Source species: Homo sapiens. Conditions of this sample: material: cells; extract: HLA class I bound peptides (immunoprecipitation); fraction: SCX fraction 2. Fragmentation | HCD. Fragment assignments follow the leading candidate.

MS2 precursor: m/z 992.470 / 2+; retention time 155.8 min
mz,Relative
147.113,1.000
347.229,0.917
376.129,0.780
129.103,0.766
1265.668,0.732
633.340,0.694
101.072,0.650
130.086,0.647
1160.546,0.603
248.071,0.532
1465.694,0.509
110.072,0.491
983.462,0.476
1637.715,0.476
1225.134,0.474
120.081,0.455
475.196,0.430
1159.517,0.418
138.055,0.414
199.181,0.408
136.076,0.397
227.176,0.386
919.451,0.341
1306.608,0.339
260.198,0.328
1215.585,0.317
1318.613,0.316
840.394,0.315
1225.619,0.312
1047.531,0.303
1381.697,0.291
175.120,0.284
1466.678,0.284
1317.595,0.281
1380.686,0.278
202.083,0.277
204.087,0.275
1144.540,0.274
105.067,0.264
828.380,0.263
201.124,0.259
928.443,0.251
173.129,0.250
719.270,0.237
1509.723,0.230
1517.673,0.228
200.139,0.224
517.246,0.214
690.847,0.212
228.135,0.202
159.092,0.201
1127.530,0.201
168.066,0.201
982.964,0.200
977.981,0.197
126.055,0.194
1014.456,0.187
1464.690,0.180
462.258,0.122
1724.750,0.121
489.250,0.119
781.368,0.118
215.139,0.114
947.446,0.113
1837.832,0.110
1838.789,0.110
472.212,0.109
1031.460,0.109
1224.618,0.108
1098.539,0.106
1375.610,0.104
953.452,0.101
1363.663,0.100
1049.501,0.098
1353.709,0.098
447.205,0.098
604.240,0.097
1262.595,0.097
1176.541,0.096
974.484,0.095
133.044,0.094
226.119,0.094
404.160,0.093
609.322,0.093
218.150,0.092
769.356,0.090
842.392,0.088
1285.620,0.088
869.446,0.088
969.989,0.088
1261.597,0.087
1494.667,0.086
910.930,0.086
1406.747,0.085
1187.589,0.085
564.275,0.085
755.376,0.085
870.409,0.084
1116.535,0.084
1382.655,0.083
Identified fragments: 147.113 -> y(1) +K, 260.198 -> y(2) +L, 347.229 -> y(3) +S, 462.258 -> y(4) +D, 609.322 -> y(5) +F, 769.356 -> y(6) +C[Carbamidomethyl], 840.394 -> y(7) +A, 1265.668 -> y(11), 633.340 -> y(11) 2+, 1380.686 -> y(12) +N[Deamidated], 690.847 -> y(12) 2+, 1509.723 -> y(13) +E, 755.376 -> y(13) 2+, 248.071 -> b(2) +SC[Carbamidomethyl], 376.129 -> b(3) +Q, 475.196 -> b(4) +V, 604.240 -> b(5) +E, 719.270 -> b(6) +N[Deamidated], 1031.460 -> b(9) +GRV, 1144.540 -> b(10) +I, 1215.585 -> b(11) +A, 1375.610 -> b(12) +C[Carbamidomethyl], 1637.715 -> b(14) +FD, 1724.750 -> b(15) +S, 1837.832 -> b(16) +L, 129.103 -> y(1)-H2O, 130.086 -> y(1)-NH3, 1363.663 -> y(12)-NH3, 1127.530 -> b(10)-NH3, 447.205 -> a(4), 1187.589 -> a(11), 983.462 -> precursor-H2O 2+, 173.129 -> int. SL-CO, 200.139 -> int. QV-CO, 201.124 -> int. SL, 228.135 -> int. QV, 101.072 -> Q immonium, 120.081 -> F immonium, 133.044 -> C(cam) immonium, 1381.697 -> y(12) isotope
Hits: {"SC[Carbamidomethyl]QVEN[Deamidated]GRVIAC[Carbamidomethyl]FDSLK": "very strong, 99%"}
Modifications: carbamidomethylation on C2, deamidation on N6 and carbamidomethylation on C12
Formula: C82H134N24O29S2
Calculated mass: 1982.9190 Da